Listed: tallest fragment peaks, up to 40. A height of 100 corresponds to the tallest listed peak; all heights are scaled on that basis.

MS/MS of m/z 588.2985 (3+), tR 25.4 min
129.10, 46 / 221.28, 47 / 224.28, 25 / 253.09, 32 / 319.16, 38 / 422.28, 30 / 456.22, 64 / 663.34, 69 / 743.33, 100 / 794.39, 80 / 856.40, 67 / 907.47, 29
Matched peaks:
319.16  y3 +DGK
456.22  y4 +H
743.33  y7 +SAE
856.40  y8 +L
663.34  b6
794.39  b7 +M
907.47  b8 +I
129.10  y1-H2O
253.09  int HD
Possible sequences:
- KYVSQGMILSAEHDGK, probability 90%
Mods: none; Elemental formula: C76H123N21O25S; Explained intensity: 84%; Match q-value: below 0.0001; Protein's organism: Streptococcus pneumoniae

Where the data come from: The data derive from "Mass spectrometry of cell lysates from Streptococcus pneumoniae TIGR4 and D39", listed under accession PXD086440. Organisms in this study: Streptococcus pneumoniae TIGR4 and Streptococcus pneumoniae D39. The sample: strain: TIGR4; genotype: wild type; material: cell lysate; extract: size-exclusion fractions 4-5, >10 kDa, SDS-PAGE band. Protease: trypsin. Instrument: Q Exactive HF.